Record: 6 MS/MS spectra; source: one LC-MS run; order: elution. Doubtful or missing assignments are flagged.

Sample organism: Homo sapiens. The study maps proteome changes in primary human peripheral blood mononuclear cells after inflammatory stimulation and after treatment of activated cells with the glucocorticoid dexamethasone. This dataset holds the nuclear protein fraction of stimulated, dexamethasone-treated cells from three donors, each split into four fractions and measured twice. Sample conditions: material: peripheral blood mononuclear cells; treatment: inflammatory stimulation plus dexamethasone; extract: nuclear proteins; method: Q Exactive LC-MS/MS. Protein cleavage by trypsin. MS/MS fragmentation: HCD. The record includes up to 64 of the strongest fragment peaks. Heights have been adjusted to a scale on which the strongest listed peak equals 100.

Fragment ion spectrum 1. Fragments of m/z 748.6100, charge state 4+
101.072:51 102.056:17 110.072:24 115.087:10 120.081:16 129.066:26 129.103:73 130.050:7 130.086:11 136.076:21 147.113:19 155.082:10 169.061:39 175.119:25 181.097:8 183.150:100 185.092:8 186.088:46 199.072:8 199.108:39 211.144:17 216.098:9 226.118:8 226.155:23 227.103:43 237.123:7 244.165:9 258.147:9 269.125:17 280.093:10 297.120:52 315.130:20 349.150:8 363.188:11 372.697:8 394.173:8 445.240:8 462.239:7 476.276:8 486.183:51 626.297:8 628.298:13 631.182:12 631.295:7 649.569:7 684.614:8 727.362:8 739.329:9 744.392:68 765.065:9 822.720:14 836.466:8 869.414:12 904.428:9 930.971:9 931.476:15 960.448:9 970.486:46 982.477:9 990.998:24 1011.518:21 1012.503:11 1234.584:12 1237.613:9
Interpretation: EGQPIPESGDPKGTPKSDAEPEPGNLSEK isolated at M+1 [probable, 90%]
Intensity explained: 47%
Cleavages seen: 8 of 28
What each peak is: 129.10: y1-H2O+; 744.39: y7+; 297.12: b3-H2O+; 486.18: internal-PESGD; 101.07: immonium Q; 970.49: y9+; 169.06: b2-H2O+; 991.00: y19++; 315.13: b3+; 147.11: y1+; 269.13: internal-PGN; 102.06: a1+; 822.72: y24+++; 628.30: internal-PKSDAE; 869.41: y17-H2O++; 363.19: y3+; 130.09: y1-NH3+; 982.48: y19-NH3++; 258.15: y2-H2O+; 727.36: y7-NH3+; 394.17: b4-H2O+; 372.70: y7++; 476.28: y4+

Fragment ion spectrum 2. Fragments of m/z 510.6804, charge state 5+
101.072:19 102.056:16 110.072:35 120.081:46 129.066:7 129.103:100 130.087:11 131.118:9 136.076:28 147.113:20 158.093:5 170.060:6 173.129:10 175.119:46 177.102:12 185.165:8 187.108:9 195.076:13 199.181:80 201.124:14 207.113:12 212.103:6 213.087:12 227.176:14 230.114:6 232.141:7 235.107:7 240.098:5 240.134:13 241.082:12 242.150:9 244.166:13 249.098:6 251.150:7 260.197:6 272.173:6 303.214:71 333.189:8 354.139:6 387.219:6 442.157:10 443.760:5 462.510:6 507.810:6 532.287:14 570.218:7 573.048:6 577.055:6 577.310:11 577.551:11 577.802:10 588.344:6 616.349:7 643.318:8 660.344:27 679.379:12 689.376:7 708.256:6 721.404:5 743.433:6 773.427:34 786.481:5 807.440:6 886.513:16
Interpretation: LIQESDQHLKDVEKILQNDKR [confident, 99%]
Intensity explained: 46%
Cleavages seen: 11 of 20
What each peak is: 199.18: a2+; 303.21: y2+; 175.12: y1+; 110.07: immonium H; 773.43: y6+; 660.34: y5+; 101.07: immonium Q; 102.06: immonium E; 886.51: y7+; 532.29: y4+; 227.18: b2+; 679.38: y11++; 242.15: internal-IQ; 643.32: y5-NH3+; 251.15: internal-HL; 689.38: y17+++; 387.22: y6++; 743.43: y12++; 507.81: y8++; 443.76: y7++; 158.09: y1-NH3+

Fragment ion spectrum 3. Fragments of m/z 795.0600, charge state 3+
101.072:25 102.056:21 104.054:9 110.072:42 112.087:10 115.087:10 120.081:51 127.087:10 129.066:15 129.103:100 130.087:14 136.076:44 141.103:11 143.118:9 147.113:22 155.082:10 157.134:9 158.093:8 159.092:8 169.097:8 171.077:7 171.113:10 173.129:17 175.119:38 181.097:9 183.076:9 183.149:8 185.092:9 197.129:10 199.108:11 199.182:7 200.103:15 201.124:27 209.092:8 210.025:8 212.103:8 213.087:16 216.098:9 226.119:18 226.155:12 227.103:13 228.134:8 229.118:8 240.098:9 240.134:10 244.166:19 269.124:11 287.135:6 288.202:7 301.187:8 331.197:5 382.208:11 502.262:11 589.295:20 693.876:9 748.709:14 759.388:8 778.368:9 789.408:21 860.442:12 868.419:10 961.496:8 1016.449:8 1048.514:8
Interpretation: AQSLIDLGSSSSTSSTASLSGNSPK isolated at M+1 [probable, 90%]
Intensity explained: 35%
Cleavages seen: 11 of 24
What each peak is: 129.10: y1-H2O+; 101.07: immonium Q; 147.11: y1+; 789.41: y8+; 589.30: y6+; 244.17: y2+; 200.10: b2+; 130.09: y1-NH3+; 860.44: y9+; 226.16: y2-H2O+; 269.12: b3-H2O+; 502.26: y5+; 382.21: b4-H2O+; 183.08: b2-NH3+; 961.50: y10+; 1048.51: y11+; 287.14: b3+; 331.20: y3+

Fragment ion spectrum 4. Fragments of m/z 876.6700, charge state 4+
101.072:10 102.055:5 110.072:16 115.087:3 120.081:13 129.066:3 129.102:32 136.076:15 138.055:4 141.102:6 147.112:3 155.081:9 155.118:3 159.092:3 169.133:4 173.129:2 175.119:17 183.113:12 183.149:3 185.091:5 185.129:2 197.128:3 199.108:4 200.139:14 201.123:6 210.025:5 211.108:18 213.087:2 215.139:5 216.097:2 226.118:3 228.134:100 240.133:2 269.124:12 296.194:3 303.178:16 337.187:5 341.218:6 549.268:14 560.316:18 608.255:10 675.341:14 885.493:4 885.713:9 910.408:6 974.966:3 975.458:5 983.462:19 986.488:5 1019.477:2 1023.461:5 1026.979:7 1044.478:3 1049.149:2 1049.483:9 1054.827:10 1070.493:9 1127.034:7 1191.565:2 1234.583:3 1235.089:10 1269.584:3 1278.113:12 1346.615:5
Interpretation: INIPGNMAHSSQLSSPGFC[+57.0215]NTFRPVDDKEQR isolated at M+1 [likely, 80%] or INIPGN[+0.9840]MAHSSQLSSPGFC[+57.0215]NTFRPVDDKEQR [unlikely, 5%]
What each peak is for the first candidate: 228.13: b2+; 983.46: y16++; 560.32: y4+; 211.11: b2-NH3+; 175.12: y1+; 303.18: y2+; 110.07: immonium H; 675.34: y5+; 200.14: a2+; 120.08: immonium F; 269.12: internal-PGN; 1278.11: y22++; 183.11: internal-LS-H2O; 1054.83: y28+++; 101.07: immonium Q; 608.26: internal-PGNMAH; 1235.09: y21++ 13C; 1070.49: y18++; 155.08: internal-PG; 1127.03: y19++; 1026.98: y17++; 201.12: internal-LS; 341.22: b3+; 185.09: internal-SP; 1346.62: y23++; 102.06: immonium E; 986.49: y8+; 169.13: internal-PV-CO; 1269.58: y22-NH3++; 1234.58: y21++; 197.13: internal-PV; 173.13: internal-LS-CO; 216.10: internal-SQ

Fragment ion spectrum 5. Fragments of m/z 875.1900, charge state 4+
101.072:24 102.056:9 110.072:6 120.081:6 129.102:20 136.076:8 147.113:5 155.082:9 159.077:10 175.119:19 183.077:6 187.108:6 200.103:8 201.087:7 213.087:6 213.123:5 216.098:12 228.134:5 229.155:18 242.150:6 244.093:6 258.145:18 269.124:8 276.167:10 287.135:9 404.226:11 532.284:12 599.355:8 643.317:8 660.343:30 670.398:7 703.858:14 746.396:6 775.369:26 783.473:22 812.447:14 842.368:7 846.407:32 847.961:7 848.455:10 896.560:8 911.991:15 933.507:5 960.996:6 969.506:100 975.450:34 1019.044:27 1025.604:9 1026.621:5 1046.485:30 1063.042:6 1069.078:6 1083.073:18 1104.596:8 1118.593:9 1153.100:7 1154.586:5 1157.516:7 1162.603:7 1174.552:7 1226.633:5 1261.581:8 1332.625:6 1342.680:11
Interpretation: IRSIEALLEAGQARDAQDVQASQAEADQQQTR isolated at M+1 [probable, 90%]
Intensity explained: 75%
Cleavages seen: 22 of 31
What each peak is: 969.51: b18++; 975.45: y8+; 846.41: y7+; 1046.49: y9+; 660.34: y5+; 1019.04: b19++; 775.37: y6+; 101.07: immonium Q; 783.47: b7+; 175.12: y1+; 1083.07: b20++; 911.99: b17++; 812.45: b15++; 532.28: y4+; 216.10: internal-SQ; 404.23: y3+; 276.17: y2+; 159.08: internal-AS; 848.46: b16++ 13C; 1025.60: b9+; 287.14: internal-QAS; 1118.59: b21++; 102.06: immonium E; 200.10: internal-QA; 896.56: b8+; 269.12: internal-QAS-H2O; 643.32: y5-NH3+; 1261.58: y11+; 599.36: b5+; 670.40: b6+; 847.96: b16++; 1157.52: y10-NH3+; 1153.10: b22-H2O++; 201.09: internal-EA; 1174.55: y10+; 1332.63: y12+; 961.00: b18-NH3++; 244.09: internal-QD; 183.08: internal-EA-H2O; 228.13: internal-VQ

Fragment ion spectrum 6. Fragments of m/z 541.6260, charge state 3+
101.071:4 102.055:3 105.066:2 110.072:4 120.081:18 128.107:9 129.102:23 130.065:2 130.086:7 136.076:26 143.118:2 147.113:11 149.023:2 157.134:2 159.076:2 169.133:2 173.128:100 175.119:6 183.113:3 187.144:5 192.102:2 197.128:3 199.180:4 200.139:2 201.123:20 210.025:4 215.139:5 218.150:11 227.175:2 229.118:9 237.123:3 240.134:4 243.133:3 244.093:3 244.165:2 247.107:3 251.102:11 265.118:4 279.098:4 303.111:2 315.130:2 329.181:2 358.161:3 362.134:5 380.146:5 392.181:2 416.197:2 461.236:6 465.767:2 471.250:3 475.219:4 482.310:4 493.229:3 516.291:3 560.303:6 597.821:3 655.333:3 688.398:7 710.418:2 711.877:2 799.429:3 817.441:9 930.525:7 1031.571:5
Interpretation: SIIDYTLEKVNEAK [confident, 99%]
Intensity explained: 80%
Cleavages seen: 11 of 13
What each peak is: 173.13: a2+; 136.08: immonium Y; 129.10: y1-H2O+; 201.12: b2+; 251.10: internal-DY-CO; 147.11: y1+; 218.15: y2+; 229.12: internal-ID; 817.44: y7+; 130.09: y1-NH3+; 688.40: y6+; 930.53: y8+; 560.30: y5+; 461.24: y4+; 187.14: internal-TL-CO; 1031.57: y9+; 215.14: internal-TL; 380.15: internal-DYT; 362.13: internal-DYT-H2O; 279.10: internal-DY; 199.18: internal-II-CO; 265.12: internal-YT; 183.11: b2-H2O+; 597.82: y10++; 655.33: y11++; 516.29: y9++; 237.12: internal-YT-CO; 102.06: immonium E; 243.13: internal-LE; 247.11: internal-YT-H2O; 244.09: internal-NE; 799.43: y7-H2O+; 493.23: internal-IDYT; 197.13: internal-TL-H2O; 200.14: y2-H2O+; 329.18: y3-H2O+; 392.18: internal-IDY; 315.13: internal-NEA; 711.88: y12++; 227.18: internal-II; 465.77: y8++